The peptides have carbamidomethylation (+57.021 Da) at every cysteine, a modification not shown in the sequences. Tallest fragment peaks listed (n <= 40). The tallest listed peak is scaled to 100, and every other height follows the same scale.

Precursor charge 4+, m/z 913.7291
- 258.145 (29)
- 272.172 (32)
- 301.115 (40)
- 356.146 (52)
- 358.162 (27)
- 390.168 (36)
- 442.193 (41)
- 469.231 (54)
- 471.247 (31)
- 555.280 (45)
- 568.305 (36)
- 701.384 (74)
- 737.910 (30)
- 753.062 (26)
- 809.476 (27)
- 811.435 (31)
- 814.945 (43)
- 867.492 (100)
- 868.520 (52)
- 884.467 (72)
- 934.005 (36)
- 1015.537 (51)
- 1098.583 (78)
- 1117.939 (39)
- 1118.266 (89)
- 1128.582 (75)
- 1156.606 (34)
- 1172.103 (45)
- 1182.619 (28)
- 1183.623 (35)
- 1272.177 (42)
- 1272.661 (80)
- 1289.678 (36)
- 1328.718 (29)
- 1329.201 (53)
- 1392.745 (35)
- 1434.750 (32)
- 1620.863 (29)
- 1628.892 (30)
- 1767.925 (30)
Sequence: NADPEELVKISLSPEYVFSVSTFRELPSLEQK [probable]
Mods: none | Formula: C165H259N39O54 | Monoisotopic mass: 3650.8720 Da | Share of listed intensity explained: 52% | Bond coverage: 11 of 31 | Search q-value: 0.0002 | Precursor neutral mass: 3650.887 Da | Stretches of unproven order: N1-D3, P4-V8, I10-L12, P14-E15, S19-V20, S21-L26, P27-K32
Fragment matches: y6 701.384, y12 1434.750, y14 1620.863, y15 1767.925, y15^2+ 884.467, y16^2+ 934.005, y17^2+ 1015.537, y19^2+ 1128.582, y20^2+ 1172.103, y23^2+ 1328.718, y24^2+ 1392.745, y29^3+ 1117.939, b3 301.115, y2-NH3 258.145, internal-PEE 356.146, internal-PEY 390.168, internal-PEEL 469.231, internal-EELV 471.247, internal-PSLEQ 555.280, y29^3+ isotope 1118.266

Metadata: Sample from Sus scrofa domesticus. Decellularized porcine heart extracellular matrix (HEM) hydrogel, used as a scaffold for engineered human cardiac tissues, was profiled by bottom-up proteomics. The design tests reproducibility across production batches from one donor (A#1–A#3) and across different donor hearts (A, B, C). Conditions of this sample: material: decellularized heart extracellular matrix hydrogel. Protein digestion was performed with trypsin. The instrument in this experiment was Q Exactive HF; ions were fragmented by HCD.